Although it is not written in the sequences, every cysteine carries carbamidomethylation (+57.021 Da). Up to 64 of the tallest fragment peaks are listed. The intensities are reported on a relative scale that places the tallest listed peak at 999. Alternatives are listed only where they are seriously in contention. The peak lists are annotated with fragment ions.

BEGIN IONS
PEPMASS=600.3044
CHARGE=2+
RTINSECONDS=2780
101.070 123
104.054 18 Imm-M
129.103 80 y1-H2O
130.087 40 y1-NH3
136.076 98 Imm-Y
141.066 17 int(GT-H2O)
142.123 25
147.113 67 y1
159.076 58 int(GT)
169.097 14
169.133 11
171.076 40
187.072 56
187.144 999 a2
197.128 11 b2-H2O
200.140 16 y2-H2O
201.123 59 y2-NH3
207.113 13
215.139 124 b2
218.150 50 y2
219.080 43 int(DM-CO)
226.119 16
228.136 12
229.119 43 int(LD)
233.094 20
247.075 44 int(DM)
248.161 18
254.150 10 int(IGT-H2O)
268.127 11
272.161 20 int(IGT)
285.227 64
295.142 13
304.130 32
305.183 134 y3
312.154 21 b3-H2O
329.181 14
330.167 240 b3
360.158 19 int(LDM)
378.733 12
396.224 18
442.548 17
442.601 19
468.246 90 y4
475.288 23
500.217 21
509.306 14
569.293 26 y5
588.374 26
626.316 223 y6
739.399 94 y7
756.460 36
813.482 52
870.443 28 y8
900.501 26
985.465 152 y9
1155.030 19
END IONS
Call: TLDMIGTYSAK
Assignment confidence: very high, 99%
Mods: none | Elemental formula: C52H86N12O18S | Intensity explained: 79% | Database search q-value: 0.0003 | Protein match: Lipoprotein (HMPREF9195_00177, A0AA87TG25) | Protein positions: 122-132 | Neutral mass: 1198.594 Da
Apparently also in the isolation window: ADLSGPALNLTK (2+), giving b2 at 187.07, y2 at 248.16, y4 at 475.29, y5 at 588.37, y7 at 756.46, y8 at 813.48

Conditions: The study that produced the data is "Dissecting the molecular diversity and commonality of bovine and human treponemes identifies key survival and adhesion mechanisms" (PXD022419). Experimental condition: material: cell pellet. Proteins were digested with trypsin. Instrument of acquisition: Q Exactive.